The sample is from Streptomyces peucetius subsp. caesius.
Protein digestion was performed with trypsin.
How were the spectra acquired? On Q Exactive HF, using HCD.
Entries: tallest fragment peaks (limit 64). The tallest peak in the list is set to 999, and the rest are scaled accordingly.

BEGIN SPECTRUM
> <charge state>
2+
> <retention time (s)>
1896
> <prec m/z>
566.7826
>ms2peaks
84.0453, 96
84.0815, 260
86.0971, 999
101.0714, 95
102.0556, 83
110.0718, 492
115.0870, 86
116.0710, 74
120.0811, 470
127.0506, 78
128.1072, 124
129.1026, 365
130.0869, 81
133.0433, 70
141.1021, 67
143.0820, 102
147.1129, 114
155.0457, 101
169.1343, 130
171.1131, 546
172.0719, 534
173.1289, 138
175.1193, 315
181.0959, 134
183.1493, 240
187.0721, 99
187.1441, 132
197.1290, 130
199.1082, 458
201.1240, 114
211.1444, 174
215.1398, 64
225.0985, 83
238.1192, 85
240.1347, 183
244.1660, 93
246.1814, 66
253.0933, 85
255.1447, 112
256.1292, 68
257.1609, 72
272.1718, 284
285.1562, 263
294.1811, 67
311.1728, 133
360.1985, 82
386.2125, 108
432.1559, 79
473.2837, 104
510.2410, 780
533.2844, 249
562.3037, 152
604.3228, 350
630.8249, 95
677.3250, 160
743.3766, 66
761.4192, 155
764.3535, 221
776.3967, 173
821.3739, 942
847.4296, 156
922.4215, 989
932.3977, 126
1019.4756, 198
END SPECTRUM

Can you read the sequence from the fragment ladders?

A neutral mass of 1131.551 Da follows from the precursor at m/z 566.7826 with charge 2+.

With water plus a proton (19.018) as the starting point, the y ladder from the C-terminus reads:
y1 175.1193: +156.1015 = R
y2 272.1718: +97.0525 = P
y3 386.2125: +114.0407 = N
y4 533.2844: +147.0719 = F
y5 604.3228: +71.0384 = A
y6 764.3535: +160.0307 = C(+57.02)
y7 821.3739: +57.0204 = G
y8 922.4215: +101.0476 = T
y9 1019.4756: +97.0541 = P
MH+ exceeds the last y ion by 113.08, corresponding to L/I

The peptide that matches is IPTGC[Carbamidomethyl]AFNPR, with a calculated mass of 1131.550 Da. These steps cannot tell L from I.

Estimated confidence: firm, 99%
Labelled peaks: 175.1193 [y1+ +R] | 272.1718 [y2+ +P] | 386.2125 [y3+ +N] | 533.2844 [y4+ +F] | 604.3228 [y5+ +A] | 764.3535 [y6+ +C[Carbamidomethyl]] | 821.3739 [y7+ +G] | 922.4215 [y8+ +T] | 1019.4756 [y9+ +P] | 510.2410 [y9++] | 211.1444 [b2+ +IP] | 255.1447 [y2-NH3+] | 294.1811 [b3-H2O+] | 183.1493 [a2+] | 171.1131 [int(PT-CO)] | 181.0959 [int(PT-H2O)] | 199.1082 [int(PT)] | 238.1192 [int(PTG-H2O)] | 256.1292 [int(PTG)] | 86.0971 [immonium L/I] | 120.0811 [immonium F] | 133.0433 [immonium C(cam)]
Another precursor seems to contribute: GNLAVDGC[Carbamidomethyl]VVK [z=2] - 147.1129 [y1+] | 172.0719 [b2+] | 246.1814 [y2+] | 285.1562 [b3+] | 562.3037 [y5+] | 677.3250 [y6+] | 776.3967 [y7+]